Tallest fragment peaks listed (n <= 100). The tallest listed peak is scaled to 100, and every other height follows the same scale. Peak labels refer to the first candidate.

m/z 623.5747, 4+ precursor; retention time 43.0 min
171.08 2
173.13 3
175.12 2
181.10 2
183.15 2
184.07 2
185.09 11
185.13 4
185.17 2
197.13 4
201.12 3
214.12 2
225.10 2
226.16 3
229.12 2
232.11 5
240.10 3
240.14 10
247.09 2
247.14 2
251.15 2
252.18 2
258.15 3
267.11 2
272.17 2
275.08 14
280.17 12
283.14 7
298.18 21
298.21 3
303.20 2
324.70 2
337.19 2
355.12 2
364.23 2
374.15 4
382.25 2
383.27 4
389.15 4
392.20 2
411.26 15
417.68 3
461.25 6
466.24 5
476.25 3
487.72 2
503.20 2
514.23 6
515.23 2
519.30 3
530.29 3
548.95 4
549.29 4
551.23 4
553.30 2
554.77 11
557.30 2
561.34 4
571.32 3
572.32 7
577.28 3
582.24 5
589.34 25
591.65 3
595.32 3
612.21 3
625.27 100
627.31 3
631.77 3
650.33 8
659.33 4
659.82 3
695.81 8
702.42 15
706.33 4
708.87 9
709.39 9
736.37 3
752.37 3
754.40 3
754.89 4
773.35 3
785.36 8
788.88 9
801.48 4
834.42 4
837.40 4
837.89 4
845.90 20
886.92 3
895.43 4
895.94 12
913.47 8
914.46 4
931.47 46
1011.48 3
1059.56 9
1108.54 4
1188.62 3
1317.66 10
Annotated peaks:
PSI-H2O internal	280.17
PSI internal	298.18
y3	303.20
VNC[Carbamidomethyl] internal	374.15
C[Carbamidomethyl]VE internal	389.15
PSII internal	411.26
YPSI internal	461.25
y8 2+	466.24
b4	476.25
NC[Carbamidomethyl]VE internal	503.20
y9 2+	530.29
b14 3+	553.30
b5-H2O	571.32
y5	577.28
b5	589.34
y11-H2O 2+	650.33
y11 2+	659.33
b6	702.42
y6	706.33
y12 2+	708.87
y13 2+	788.88
b7	801.48
y7	834.42
y14-NH3 2+	837.40
y14 2+	845.90
y15-NH3 2+	886.92
y15 2+	895.43
y8-H2O	913.47
y8-NH3	914.46
y8	931.47
y9	1059.56
y10	1188.62
y11	1317.66
Best candidate: KYPSIIVNC[Carbamidomethyl]VEEKPKEC[Carbamidomethyl]NGVK 99%
Elemental formula: C108H179N29O34S2
Calculated mass: 2490.2611 Da
Intensity explained: 44%
Backbone bonds with an ion: 14 of 20
Protein: 5'-3' exoribonuclease 2 (XRN2, Q9H0D6)
Position in protein: 13-33
Taxon: Homo sapiens
Measured neutral mass: 2490.270 Da

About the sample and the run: Origin (species): Homo sapiens. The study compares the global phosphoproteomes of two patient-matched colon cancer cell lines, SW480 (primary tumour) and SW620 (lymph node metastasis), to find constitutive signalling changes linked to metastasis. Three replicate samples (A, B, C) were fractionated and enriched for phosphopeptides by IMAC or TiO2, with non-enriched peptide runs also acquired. Sample details: material: cultured colon cancer cells; method: Q Exactive LC-MS/MS. Proteolysis: trypsin. Fragmentation | HCD.